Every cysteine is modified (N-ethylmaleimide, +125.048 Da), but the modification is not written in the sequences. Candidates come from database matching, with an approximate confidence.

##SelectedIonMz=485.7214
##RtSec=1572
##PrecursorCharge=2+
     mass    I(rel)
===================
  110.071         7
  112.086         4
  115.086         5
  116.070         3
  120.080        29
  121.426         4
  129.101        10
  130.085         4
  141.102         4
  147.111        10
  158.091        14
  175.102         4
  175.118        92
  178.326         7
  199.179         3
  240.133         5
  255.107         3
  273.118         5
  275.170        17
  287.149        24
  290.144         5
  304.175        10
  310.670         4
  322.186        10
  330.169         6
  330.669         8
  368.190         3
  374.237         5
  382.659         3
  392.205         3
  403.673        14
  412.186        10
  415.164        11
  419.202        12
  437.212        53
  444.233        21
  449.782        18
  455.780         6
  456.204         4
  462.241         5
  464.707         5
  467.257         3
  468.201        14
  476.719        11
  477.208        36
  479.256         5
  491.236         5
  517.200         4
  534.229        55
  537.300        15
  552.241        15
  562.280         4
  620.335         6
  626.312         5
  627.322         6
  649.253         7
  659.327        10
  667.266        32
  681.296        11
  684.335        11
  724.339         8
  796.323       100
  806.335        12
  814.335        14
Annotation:
b6	796.32
y1	175.12
b4	534.23
y3	437.21
parent-NH3++	477.21
y5	667.27
imm F	120.08
b2-NH3	287.15
y4	552.24
y6-NH3++	403.67
y1-NH3	158.09
y6-NH3	806.34
b3	419.20
b5	681.30
parent-H2O++	476.72
y6++	412.19
b2	304.18
y5-H2O	649.25
y2	290.14
y2-NH3	273.12
b4-NH3	517.20
imm R-NH3	112.09
Likeliest peptide: FRDDFDR
Assignment confidence: very high, 99%
Modified residues: none; Elemental formula: C42H59N13O14; Calculated mass: 969.4304 Da; Bond coverage: 6 of 6; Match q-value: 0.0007; Observed mass: 969.428 Da; Residues the ladder does not order: none

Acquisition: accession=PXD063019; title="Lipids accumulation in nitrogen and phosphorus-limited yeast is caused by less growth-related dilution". Organisms in this study: Yarrowia lipolytica and Rhodotorula toruloides. Sample conditions: strain: IFO0880; material: cells; method: label-free data-dependent acquisition, Orbitrap Fusion Lumos. The digest was prepared with trypsin. Fragmentation: HCD.